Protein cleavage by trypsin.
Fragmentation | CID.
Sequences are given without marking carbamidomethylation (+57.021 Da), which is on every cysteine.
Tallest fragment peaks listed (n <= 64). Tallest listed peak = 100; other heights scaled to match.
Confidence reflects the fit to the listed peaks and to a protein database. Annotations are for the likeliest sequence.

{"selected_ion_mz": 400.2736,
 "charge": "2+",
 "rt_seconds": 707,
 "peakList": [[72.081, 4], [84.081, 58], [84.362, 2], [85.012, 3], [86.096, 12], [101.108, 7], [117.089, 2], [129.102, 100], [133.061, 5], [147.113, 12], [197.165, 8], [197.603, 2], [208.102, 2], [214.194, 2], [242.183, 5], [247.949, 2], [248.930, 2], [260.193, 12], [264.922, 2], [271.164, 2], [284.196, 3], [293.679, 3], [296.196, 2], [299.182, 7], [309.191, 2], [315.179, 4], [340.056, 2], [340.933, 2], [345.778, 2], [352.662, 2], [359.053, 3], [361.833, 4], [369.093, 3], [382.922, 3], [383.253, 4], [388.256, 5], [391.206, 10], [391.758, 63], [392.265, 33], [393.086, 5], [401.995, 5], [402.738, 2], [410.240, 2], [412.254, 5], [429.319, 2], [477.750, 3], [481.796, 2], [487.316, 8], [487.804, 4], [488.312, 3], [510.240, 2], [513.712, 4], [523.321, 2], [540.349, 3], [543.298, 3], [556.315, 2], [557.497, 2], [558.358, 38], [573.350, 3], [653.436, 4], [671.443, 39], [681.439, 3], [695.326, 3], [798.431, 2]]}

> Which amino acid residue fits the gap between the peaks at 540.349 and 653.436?
The gap equals 113.087 and corresponds to leucine or isoleucine (L/I), which has a residue mass of 113.084.

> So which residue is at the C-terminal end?
Lysine, i.e. K.

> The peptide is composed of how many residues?
The peptide has 7 residues.

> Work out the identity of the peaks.
* 147.113 = y1 +K
* 260.193 = y2 +L
* 388.256 = y3 +Q
* 487.316 = y4 +V
* 558.358 = y5 +A
* 671.443 = y6 +L
* 242.183 = b2 +KL
* 540.349 = b5 +AVQ
* 653.436 = b6 +L
* 129.102 = y1-18
* 296.196 = b3-17
* 523.321 = b5-17
* 101.108 = a1
* 214.194 = a2
* 391.758 = prec-17^2
* 284.196 = int(LAV)
* 412.254 = int(LAVQ)
* 72.081 = immonium V
* 84.081 = immonium K-17
* 86.096 = immonium L/I

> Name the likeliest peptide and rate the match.
KLAVQLK (good)

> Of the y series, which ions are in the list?
y1, y2, y3, y4, y5 and y6.